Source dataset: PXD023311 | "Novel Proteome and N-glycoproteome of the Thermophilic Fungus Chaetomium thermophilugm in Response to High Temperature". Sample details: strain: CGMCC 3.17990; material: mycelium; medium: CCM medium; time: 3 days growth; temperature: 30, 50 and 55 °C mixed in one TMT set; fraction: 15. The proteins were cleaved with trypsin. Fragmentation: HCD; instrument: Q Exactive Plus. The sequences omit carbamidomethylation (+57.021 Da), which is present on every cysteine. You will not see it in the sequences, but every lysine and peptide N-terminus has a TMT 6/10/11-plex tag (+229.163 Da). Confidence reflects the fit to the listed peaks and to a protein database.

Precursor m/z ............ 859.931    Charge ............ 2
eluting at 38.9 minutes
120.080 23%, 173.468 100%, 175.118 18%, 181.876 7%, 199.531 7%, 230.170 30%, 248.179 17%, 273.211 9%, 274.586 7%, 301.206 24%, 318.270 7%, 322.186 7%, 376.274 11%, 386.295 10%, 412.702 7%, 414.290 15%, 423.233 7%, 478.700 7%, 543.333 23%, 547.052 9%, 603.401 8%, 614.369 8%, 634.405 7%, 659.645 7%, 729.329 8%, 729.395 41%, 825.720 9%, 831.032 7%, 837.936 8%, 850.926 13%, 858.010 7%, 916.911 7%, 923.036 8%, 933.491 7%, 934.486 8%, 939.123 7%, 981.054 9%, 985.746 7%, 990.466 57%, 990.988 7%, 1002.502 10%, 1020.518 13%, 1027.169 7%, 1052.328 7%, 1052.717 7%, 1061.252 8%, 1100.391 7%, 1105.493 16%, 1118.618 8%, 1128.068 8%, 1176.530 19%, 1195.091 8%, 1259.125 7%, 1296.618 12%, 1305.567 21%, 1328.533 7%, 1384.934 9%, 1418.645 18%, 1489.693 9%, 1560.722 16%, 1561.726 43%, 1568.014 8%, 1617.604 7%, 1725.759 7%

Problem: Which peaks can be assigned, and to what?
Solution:
mz,ion
990.466,y8
729.395,b5
230.170,whole tag
301.206,b1
543.333,b3
120.080,imm(F)
1305.567,y11
1176.530,y10
1418.645,y12
175.118,y1
1105.493,y9
414.290,b2
1020.518,b8
850.926,parent-H2O(2+)
1296.618,b10
386.295,a2
1002.502,b8-H2O
273.211,a1
614.369,b4
322.186,y2
423.233,y3
933.491,b7

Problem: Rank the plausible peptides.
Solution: AIEADFGSFETFR - confident, 99%

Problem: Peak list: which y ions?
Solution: y1, y2, y3, y8, y9, y10, y11 and y12.

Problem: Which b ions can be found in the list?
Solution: b1, b2, b3, b4, b5, b7, b8 and b10.

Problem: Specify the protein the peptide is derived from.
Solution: Superoxide dismutase (CTHT_0019550, G0S339, Chaetomium thermophilum), residues 129 to 141.